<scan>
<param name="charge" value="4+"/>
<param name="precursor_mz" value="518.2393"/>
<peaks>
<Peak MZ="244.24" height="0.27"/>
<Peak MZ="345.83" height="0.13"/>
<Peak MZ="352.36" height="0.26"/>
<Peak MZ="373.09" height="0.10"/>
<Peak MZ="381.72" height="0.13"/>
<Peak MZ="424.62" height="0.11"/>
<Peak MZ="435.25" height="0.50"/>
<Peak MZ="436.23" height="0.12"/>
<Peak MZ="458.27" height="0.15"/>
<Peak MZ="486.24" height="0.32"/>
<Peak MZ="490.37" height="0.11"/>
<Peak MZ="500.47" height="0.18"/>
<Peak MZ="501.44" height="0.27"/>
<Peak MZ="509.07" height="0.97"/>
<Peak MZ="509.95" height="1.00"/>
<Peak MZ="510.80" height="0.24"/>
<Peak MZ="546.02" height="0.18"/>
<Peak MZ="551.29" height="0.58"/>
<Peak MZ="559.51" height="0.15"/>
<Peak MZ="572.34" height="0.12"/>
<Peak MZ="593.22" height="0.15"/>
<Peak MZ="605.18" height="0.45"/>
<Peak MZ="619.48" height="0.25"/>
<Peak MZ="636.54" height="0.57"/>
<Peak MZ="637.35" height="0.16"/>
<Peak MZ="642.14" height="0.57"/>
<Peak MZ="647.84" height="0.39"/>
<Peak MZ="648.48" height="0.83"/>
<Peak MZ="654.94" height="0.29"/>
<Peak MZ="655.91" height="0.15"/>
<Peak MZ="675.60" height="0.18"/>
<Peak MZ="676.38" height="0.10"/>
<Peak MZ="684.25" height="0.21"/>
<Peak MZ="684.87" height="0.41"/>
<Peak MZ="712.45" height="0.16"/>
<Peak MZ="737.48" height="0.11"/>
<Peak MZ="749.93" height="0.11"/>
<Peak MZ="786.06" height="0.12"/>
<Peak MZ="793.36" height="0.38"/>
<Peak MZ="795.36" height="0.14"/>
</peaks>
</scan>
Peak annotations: 352.36 is y5++, 435.25 is y3, 436.23 is y3 13C, 490.37 is y7++, 500.47 is b5, 572.34 is y4, 605.18 is y15+++, 619.48 is y9++ or a6, 654.94 is y10++, 675.60 is b12-H2O++, 712.45 is y11++, 749.93 is b13++, 786.06 is y12++
Best match: KEGGKFDAEEFEMHPYR
Reliability: 99%
Error: -1.5 ppm
Explained intensity: 25%
Backbone bonds with an ion: 8 of 16
Taxon: Magallana gigas
Observed mass: 2068.928 Da

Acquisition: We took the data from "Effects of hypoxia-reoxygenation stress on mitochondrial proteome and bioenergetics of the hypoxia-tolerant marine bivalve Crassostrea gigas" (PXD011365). Biological source: Magallana gigas. Recorded for this sample: material: gill mitochondria; extract: phosphoprotein-enriched mitochondrial proteins. Digested with trypsin. Fragment masses are of low resolution, good to about 0.5 m/z.